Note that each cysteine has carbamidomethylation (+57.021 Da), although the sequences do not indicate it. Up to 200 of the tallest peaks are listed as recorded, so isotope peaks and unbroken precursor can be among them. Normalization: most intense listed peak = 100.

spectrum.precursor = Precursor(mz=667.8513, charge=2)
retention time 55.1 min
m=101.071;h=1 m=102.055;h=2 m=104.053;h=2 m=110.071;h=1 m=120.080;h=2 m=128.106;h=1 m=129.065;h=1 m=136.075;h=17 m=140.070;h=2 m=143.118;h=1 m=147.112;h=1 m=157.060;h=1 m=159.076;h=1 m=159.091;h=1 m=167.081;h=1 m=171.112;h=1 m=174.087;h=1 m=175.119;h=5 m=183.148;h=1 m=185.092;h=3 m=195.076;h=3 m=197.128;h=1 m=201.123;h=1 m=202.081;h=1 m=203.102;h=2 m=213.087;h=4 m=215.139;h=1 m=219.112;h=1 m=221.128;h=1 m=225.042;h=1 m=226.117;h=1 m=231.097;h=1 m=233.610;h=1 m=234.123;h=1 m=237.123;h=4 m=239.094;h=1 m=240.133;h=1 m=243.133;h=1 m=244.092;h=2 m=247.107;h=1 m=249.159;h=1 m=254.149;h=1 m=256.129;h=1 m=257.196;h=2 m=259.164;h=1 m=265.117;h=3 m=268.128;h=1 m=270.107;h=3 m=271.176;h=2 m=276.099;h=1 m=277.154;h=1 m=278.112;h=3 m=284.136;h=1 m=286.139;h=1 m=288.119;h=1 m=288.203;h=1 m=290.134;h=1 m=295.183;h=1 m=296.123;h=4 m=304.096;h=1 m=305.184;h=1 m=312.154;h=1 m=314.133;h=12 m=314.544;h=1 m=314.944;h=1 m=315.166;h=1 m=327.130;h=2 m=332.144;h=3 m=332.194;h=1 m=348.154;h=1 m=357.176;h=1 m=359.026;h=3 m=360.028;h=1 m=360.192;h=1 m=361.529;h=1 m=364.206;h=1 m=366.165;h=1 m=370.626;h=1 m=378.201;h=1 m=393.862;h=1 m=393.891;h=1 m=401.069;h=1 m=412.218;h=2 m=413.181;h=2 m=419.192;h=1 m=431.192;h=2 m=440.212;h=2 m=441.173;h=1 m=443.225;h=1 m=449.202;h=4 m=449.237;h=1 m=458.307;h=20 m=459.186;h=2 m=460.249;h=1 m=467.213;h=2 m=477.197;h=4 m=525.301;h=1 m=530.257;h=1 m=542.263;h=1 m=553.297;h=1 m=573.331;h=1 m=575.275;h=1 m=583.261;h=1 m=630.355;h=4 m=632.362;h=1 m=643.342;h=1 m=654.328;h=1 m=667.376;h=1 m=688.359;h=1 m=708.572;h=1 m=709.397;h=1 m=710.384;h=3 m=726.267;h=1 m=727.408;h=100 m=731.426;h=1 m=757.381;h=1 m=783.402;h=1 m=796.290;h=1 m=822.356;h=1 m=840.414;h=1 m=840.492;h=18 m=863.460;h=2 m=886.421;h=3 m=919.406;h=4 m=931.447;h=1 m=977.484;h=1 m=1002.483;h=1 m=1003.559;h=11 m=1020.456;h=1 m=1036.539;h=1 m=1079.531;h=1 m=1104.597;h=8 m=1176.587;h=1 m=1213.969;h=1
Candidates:
  ETTYLPGDGILR (0.99)
Modified residues: none | Formula: C59H95N15O20 | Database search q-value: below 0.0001 | Neutral mass: 1333.688 Da | Residues whose order the peaks leave open: E1-T2, G9-I10
Fragment matches: 102.055 [a1], 136.075 [immonium Y], 143.118 [GI-CO internal], 171.112 [GI internal], 175.119 [y1], 203.102 [a2], 213.087 [b2-H2O], 231.097 [b2], 237.123 [TY-CO internal], 247.107 [TY-H2O internal], 249.159 [YL-CO internal], 265.117 [TY internal], 270.107 [PGD internal], 271.176 [y2-NH3], 277.154 [YL internal], 286.139 [DGI internal], 288.203 [y2], 314.133 [b3-H2O], 327.130 [PGDG internal], 332.144 [b3], 348.154 [TTY-H2O internal], 360.192 [TYL-H2O internal], 364.206 [y7^2+], 366.165 [TTY internal], 378.201 [TYL internal], 440.212 [PGDGI internal], 458.307 [y4], 477.197 [b4-H2O], 553.297 [PGDGIL internal], 573.331 [y5], 630.355 [y6], 709.397 [y7-H2O], 710.384 [y7-NH3], 727.408 [y7], 840.492 [y8], 1003.559 [y9], 1104.597 [y10]
Apparently also in the isolation window: KQSDAINELADQLDQANK (3+), giving 147.112 [y1], 332.194 [y3], 460.249 [y4], 530.257 [b5], 575.275 [y5], 643.342 [b6], 688.359 [y6], 757.381 [b7], 886.421 [b8], 931.447 [y8], 1002.483 [y9]

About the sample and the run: The material is from Schistosoma mansoni. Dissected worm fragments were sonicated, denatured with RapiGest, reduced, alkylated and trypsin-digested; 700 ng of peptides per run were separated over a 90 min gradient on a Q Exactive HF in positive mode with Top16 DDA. Sample details: material: esophageal fragment of adult worm; time: adult, 45 days after mouse infection. Protease for the digest: trypsin. What were the spectra measured on? Q Exactive HF.